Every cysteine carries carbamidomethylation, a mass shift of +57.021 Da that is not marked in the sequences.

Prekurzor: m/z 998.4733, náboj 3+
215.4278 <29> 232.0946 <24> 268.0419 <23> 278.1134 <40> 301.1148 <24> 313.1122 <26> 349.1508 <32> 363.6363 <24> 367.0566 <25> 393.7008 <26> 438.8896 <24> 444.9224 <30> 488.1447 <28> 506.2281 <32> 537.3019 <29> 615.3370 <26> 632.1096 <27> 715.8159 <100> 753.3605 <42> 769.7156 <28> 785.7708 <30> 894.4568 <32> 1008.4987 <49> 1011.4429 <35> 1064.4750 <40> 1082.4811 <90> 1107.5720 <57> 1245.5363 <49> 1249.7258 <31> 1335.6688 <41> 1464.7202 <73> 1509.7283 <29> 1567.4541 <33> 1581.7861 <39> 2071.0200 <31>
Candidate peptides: {"MPDGPAALEEAYNAVEDIVNEVEQYVK": "probable"}
Modifications: none | Chemical formula: C131H201N31O47S | Monoisotopic mass: 2992.4012 Da | Error: -1.0 ppm | Explained intensity: 47% | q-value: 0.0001 | From protein: Cytoplasmic dynein 1 heavy chain 1 (DYNC1H1, A0A671V6I0) | Organism: Sparus aurata | Neutral mass: 2992.398 Da
Peak assignments: internal YN = 278.1134, internal AYN = 349.1508, y4 = 537.3019, b8 = 753.3605, y7 = 894.4568, y8 = 1008.4987, b10 = 1011.4429, b11-H2O = 1064.4750, b11 = 1082.4811, y9 = 1107.5720, b12 = 1245.5363, y11 = 1335.6688, y12 = 1464.7202

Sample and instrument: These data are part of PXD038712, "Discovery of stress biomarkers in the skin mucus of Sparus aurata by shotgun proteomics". The sample was prepared from Sparus aurata. Sample conditions: material: skin mucus; treatment: hypoxia. The protease used was trypsin. The measurements were made on Q Exactive.